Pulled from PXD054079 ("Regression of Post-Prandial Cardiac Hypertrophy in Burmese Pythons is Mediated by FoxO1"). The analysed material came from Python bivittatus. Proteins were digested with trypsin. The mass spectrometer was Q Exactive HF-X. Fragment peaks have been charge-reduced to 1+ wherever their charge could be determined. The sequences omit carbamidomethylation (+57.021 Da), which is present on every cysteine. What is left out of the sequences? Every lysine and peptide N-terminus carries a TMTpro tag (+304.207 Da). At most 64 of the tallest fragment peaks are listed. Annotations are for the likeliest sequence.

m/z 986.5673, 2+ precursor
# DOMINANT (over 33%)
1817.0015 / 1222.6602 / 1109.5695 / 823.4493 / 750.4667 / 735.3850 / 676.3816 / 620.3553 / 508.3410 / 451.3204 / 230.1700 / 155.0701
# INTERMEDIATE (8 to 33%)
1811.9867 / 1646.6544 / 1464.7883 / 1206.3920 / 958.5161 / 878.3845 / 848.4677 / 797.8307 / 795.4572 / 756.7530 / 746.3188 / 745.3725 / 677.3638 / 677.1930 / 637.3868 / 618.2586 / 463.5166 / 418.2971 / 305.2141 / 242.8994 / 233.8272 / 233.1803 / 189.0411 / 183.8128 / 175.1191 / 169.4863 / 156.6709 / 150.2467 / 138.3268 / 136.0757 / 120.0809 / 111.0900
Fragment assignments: 120.08 F immonium, 305.21 whole tag, 451.32 y1+, 508.34 y2+, 620.36 b3+, 637.39 y3+, 735.39 b4+, 750.47 y4+, 848.47 b5+, 1109.57 b7+, 1222.66 b8+, 1464.79 b10+
Hits:
1. SLDDIFNILEGK (prob. 0.98)
PTMs: only the fixed ones; Formula: C77[13C]14H148N16[15N]4O27; Protein: Carnitine O-palmitoyltransferase 2, mitochondrial (CPT2, A0A9F2N695); Location: 648-659; Protein's organism: Python bivittatus; Neutral mass: 1971.120 Da